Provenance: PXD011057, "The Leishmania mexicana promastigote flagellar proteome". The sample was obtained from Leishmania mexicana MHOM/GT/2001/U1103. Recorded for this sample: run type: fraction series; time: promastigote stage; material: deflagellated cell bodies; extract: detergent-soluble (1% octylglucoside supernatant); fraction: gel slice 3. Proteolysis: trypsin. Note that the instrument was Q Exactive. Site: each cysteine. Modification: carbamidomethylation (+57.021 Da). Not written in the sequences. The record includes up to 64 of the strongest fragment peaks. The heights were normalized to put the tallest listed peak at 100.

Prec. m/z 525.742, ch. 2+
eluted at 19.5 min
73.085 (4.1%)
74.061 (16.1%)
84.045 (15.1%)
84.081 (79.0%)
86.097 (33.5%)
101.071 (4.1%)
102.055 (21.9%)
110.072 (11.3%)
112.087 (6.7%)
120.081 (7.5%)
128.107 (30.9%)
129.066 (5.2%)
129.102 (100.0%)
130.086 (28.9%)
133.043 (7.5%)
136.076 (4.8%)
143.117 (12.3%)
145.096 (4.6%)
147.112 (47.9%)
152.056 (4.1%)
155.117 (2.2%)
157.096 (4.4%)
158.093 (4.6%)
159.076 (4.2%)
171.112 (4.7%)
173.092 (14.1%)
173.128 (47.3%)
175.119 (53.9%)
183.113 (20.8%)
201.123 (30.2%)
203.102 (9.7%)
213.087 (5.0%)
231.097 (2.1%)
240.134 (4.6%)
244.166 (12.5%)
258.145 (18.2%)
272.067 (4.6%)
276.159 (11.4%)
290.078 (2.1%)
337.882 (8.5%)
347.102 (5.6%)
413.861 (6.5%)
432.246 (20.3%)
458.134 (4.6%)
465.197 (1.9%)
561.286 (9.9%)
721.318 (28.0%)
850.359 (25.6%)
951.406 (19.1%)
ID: VTECEGVEK
Confidence in the match: 99%
PTMs: only the fixed ones
Formula: C42H71N11O18S
Share of listed intensity explained: 65%
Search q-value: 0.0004
Protein match: Heat shock protein (LMXM_32_2390, E9B478)
Fragment matches:
73.085 (4.1%) <?>
74.061 (16.1%) <imm(T)>
84.045 (15.1%) <imm(E-H2O)>
84.081 (79.0%) <imm(K-NH3)>
86.097 (33.5%) <?>
101.071 (4.1%) <?>
102.055 (21.9%) <imm(E)>
110.072 (11.3%) <?>
112.087 (6.7%) <?>
120.081 (7.5%) <?>
128.107 (30.9%) <?>
129.066 (5.2%) <?>
129.102 (100.0%) <y1-H2O>
130.086 (28.9%) <y1-NH3>
133.043 (7.5%) <imm(C(cam))>
136.076 (4.8%) <?>
143.117 (12.3%) <?>
145.096 (4.6%) <?>
147.112 (47.9%) <y1>
152.056 (4.1%) <?>
155.117 (2.2%) <?>
157.096 (4.4%) <?>
158.093 (4.6%) <?>
159.076 (4.2%) <?>
171.112 (4.7%) <?>
173.092 (14.1%) <?>
173.128 (47.3%) <a2>
175.119 (53.9%) <?>
183.113 (20.8%) <b2-H2O>
201.123 (30.2%) <b2>
203.102 (9.7%) <?>
213.087 (5.0%) <?>
231.097 (2.1%) <?>
240.134 (4.6%) <?>
244.166 (12.5%) <?>
258.145 (18.2%) <y2-H2O>
272.067 (4.6%) <?>
276.159 (11.4%) <?>
290.078 (2.1%) <?>
337.882 (8.5%) <?>
347.102 (5.6%) <internal-CEG>
413.861 (6.5%) <?>
432.246 (20.3%) <y4>
458.134 (4.6%) <?>
465.197 (1.9%) <?>
561.286 (9.9%) <y5>
721.318 (28.0%) <y6>
850.359 (25.6%) <y7>
951.406 (19.1%) <y8>